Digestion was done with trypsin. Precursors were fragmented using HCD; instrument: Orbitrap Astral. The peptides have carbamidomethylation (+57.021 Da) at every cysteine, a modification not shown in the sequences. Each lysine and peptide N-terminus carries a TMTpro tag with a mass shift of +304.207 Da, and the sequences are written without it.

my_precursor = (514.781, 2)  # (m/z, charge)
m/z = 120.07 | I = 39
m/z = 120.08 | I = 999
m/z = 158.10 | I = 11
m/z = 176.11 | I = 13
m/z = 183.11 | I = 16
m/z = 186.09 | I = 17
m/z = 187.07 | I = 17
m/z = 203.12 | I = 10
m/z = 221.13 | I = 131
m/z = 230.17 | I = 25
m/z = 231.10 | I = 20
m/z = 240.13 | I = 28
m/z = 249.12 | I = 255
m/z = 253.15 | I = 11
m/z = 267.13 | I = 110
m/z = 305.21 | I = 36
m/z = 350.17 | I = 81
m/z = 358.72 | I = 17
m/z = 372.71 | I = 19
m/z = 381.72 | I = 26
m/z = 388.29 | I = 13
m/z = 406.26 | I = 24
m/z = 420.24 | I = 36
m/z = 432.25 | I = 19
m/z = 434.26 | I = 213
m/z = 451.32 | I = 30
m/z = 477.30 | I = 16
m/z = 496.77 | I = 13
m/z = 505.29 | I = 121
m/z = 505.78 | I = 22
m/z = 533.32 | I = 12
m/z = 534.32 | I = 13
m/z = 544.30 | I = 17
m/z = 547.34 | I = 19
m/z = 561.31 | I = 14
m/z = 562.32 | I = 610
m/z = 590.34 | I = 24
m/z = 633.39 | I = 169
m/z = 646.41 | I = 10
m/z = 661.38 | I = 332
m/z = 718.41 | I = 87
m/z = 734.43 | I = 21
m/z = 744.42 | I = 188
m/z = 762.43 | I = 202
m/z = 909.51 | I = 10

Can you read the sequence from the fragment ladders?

The precursor sits at m/z 514.781 with charge 2+, so the neutral mass is 1027.547 Da.

b series, reading in from the N-terminus, initial value a proton (1.007):
b1 434.26: +433.25 = E with the terminal +304.21
b2 505.29: +71.03 = A
b3 562.32: +57.03 = G
b4 661.38: +99.06 = V
b5 762.43: +101.05 = T
b6 909.51: +147.08 = F
Difference between MH+ less water and the last b ion: 101.03 = T

So the match is EAGVTFT, and its mass works out to 1027.551 Da.

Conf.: 99%
Fragment assignments:
* 120.08 = immonium F
* 562.32 = b3
* 661.38 = b4
* 249.12 = y2-H2O
* 434.26 = b1
* 762.43 = b5
* 744.42 = b5-H2O
* 633.39 = a4
* 505.29 = b2
* 267.13 = y2
* 350.17 = y3-H2O
* 120.07 = y1
* 305.21 = intact tag
* 406.26 = a1
* 505.78 = parent-H2O++
* 734.43 = a5
* 544.30 = b3-H2O
* 477.30 = a2
* 534.32 = a3
* 909.51 = b6